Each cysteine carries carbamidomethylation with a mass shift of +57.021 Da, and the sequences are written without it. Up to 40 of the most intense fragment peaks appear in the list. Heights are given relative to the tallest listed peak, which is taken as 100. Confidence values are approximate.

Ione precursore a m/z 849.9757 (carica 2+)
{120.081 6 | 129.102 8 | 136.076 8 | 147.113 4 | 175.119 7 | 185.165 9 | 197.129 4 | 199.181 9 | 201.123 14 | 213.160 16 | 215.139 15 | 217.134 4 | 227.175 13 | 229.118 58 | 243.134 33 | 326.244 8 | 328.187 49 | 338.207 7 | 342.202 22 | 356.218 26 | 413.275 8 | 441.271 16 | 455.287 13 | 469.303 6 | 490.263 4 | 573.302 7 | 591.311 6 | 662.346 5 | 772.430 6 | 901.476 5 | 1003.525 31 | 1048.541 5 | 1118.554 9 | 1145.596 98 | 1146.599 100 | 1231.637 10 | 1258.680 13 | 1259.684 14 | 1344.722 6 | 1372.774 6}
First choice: VEVLLPFEQQLVER (confidence 99%)
Modified residues: none
Molecular formula: C78H127N19O23
Error: +1.0 ppm
Bonds covered: 8 of 13
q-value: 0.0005
Neutral mass: 1697.937 Da
Order not shown by the fragments: V1-E2, Q9-E13
Peak identities:
{120.081 6 <imm F> | 129.102 8 <unassigned> | 136.076 8 <unassigned> | 147.113 4 <unassigned> | 175.119 7 <y1> | 185.165 9 <internal VL-CO> | 197.129 4 <unassigned> | 199.181 9 <internal LL-CO> | 201.123 14 <a2> | 213.160 16 <internal VL> | 215.139 15 <unassigned> | 217.134 4 <unassigned> | 227.175 13 <internal LL> | 229.118 58 <b2> | 243.134 33 <unassigned> | 326.244 8 <internal VLL> | 328.187 49 <b3> | 338.207 7 <unassigned> | 342.202 22 <internal EVL> | 356.218 26 <unassigned> | 413.275 8 <a4> | 441.271 16 <b4> | 455.287 13 <internal EVLL> | 469.303 6 <unassigned> | 490.263 4 <unassigned> | 573.302 7 <y9++> | 591.311 6 <unassigned> | 662.346 5 <unassigned> | 772.430 6 <y6> | 901.476 5 <y7> | 1003.525 31 <unassigned> | 1048.541 5 <y8> | 1118.554 9 <unassigned> | 1145.596 98 <y9> | 1146.599 100 <y9 isotope> | 1231.637 10 <unassigned> | 1258.680 13 <y10> | 1259.684 14 <y10 isotope> | 1344.722 6 <unassigned> | 1372.774 6 <unassigned>}

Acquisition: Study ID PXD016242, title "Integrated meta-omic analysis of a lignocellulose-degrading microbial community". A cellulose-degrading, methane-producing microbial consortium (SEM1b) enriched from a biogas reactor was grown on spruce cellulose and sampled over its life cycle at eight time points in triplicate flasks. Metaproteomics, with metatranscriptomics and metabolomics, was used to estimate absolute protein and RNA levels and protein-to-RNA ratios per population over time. Experimental condition: organism: SEM1b microbial consortium (Ruminiclostridium thermocellum, Coprothermobacter proteolyticus, Methanothermobacter thermautotrophicus and others); material: cells from culture; medium: spruce cellulose medium; time: 13 h. The peptides come from proteins digested with trypsin. Fragment spectra were generated by HCD and measured on Q Exactive.